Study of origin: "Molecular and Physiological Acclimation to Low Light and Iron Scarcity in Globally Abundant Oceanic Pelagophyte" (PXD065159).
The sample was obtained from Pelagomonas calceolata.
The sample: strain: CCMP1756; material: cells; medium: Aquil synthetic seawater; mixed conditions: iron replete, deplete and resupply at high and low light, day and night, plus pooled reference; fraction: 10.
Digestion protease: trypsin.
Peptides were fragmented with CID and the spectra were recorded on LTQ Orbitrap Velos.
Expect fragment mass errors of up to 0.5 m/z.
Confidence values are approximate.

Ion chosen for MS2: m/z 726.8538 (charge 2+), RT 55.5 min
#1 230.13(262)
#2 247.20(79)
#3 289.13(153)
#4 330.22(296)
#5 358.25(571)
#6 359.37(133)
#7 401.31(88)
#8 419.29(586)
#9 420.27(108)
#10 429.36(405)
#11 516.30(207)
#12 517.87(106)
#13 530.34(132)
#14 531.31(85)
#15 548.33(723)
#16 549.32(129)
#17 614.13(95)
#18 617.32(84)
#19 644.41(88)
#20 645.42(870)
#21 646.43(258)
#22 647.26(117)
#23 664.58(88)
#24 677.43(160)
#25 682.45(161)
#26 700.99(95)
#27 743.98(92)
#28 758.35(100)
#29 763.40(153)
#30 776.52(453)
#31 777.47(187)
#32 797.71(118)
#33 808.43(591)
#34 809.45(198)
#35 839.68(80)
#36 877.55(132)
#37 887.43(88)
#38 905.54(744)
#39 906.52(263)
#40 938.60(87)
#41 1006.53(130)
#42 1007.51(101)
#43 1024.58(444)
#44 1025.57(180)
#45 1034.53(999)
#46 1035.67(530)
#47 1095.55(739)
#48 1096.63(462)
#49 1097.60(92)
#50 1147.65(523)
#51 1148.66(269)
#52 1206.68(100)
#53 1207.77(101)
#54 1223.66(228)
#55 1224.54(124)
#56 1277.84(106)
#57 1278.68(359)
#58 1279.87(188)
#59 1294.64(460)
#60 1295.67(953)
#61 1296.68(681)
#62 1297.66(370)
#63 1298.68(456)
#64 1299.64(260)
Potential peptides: {"(tmt)-QASEMEELMR": "confident, 99%"}
Mods: a TMT 6/10/11-plex tag on the N-terminus; Formula: C56[13C]4H102N15[15N]O21S2; Precursor error: -1.4 ppm; Share of listed intensity explained: 68%; Species: Pelagomonas calceolata; Measured neutral mass: 1451.693 Da; Order taken from the database: none
Annotated peaks:
#1 230.13(262) (unassigned)
#2 247.20(79) (unassigned)
#3 289.13(153) (y2-NH3)
#4 330.22(296) (a1 or y5-H2O++)
#5 358.25(571) (b1)
#6 359.37(133) (b1 M+1)
#7 401.31(88) (a2 or y3-H2O)
#8 419.29(586) (y3)
#9 420.27(108) (y3 M+1)
#10 429.36(405) (b2)
#11 516.30(207) (b3)
#12 517.87(106) (unassigned)
#13 530.34(132) (y4-H2O)
#14 531.31(85) (unassigned)
#15 548.33(723) (y4)
#16 549.32(129) (y4 M+1)
#17 614.13(95) (unassigned)
#18 617.32(84) (a4)
#19 644.41(88) (unassigned)
#20 645.42(870) (b4)
#21 646.43(258) (b4 M+1)
#22 647.26(117) (unassigned)
#23 664.58(88) (unassigned)
#24 677.43(160) (y5)
#25 682.45(161) (unassigned)
#26 700.99(95) (unassigned)
#27 743.98(92) (unassigned)
#28 758.35(100) (b5-H2O)
#29 763.40(153) (unassigned)
#30 776.52(453) (b5)
#31 777.47(187) (b5 M+1)
#32 797.71(118) (unassigned)
#33 808.43(591) (y6)
#34 809.45(198) (y6 M+1)
#35 839.68(80) (unassigned)
#36 877.55(132) (a6)
#37 887.43(88) (b6-H2O)
#38 905.54(744) (b6)
#39 906.52(263) (b6 M+1)
#40 938.60(87) (unassigned)
#41 1006.53(130) (y8-H2O or a7)
#42 1007.51(101) (unassigned)
#43 1024.58(444) (y8)
#44 1025.57(180) (y8 M+1)
#45 1034.53(999) (b7)
#46 1035.67(530) (b7 M+1)
#47 1095.55(739) (y9)
#48 1096.63(462) (y9 M+1)
#49 1097.60(92) (unassigned)
#50 1147.65(523) (b8)
#51 1148.66(269) (b8 M+1)
#52 1206.68(100) (unassigned)
#53 1207.77(101) (unassigned)
#54 1223.66(228) (unassigned)
#55 1224.54(124) (unassigned)
#56 1277.84(106) (unassigned)
#57 1278.68(359) (b9)
#58 1279.87(188) (b9 M+1)
#59 1294.64(460) (unassigned)
#60 1295.67(953) (unassigned)
#61 1296.68(681) (unassigned)
#62 1297.66(370) (unassigned)
#63 1298.68(456) (unassigned)
#64 1299.64(260) (unassigned)